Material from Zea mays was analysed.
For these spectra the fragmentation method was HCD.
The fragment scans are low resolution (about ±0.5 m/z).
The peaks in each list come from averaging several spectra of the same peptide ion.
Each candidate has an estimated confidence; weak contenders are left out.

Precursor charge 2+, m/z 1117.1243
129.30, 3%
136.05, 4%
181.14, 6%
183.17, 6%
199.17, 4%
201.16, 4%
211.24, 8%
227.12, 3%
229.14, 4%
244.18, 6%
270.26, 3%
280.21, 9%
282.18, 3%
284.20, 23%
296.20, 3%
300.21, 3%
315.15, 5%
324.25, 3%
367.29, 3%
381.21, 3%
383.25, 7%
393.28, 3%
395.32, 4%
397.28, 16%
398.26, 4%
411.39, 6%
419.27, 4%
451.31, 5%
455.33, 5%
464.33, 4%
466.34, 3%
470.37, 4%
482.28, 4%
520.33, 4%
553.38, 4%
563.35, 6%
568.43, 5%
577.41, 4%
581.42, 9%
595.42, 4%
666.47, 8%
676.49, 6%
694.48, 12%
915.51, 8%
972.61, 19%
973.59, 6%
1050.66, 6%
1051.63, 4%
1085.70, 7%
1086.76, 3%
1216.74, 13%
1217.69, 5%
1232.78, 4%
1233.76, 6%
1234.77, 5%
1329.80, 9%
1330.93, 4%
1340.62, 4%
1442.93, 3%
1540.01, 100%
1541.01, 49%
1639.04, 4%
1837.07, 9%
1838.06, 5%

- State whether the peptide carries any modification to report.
  Modifications to report: none.

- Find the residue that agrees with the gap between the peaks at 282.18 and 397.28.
  The step is 115.10; aspartate (D) has residue mass 115.03 and matches it.

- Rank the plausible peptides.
  LPADPTVPIIMIGPGTGLAPFR
Reliability: near certain
Close rivals: none close

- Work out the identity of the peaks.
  {"183.17": "a2", "211.24": "b2", "282.18": "b3", "397.28": "b4", "398.26": "b4 M+1", "419.27": "y3", "466.34": "a5", "577.41": "b6-H2O", "595.42": "b6", "666.47": "a7", "676.49": "b7-H2O", "694.48": "b7", "915.51": "y9", "972.61": "y10", "973.59": "y10 M+1", "1085.70": "y11", "1086.76": "y11 M+1", "1216.74": "y12", "1217.69": "y12 M+1", "1233.76": "a12", "1329.80": "y13", "1330.93": "y13 M+1", "1442.93": "y14", "1540.01": "y15", "1541.01": "y15 M+1", "1639.04": "y16", "1837.07": "y18", "1838.06": "y18 M+1"}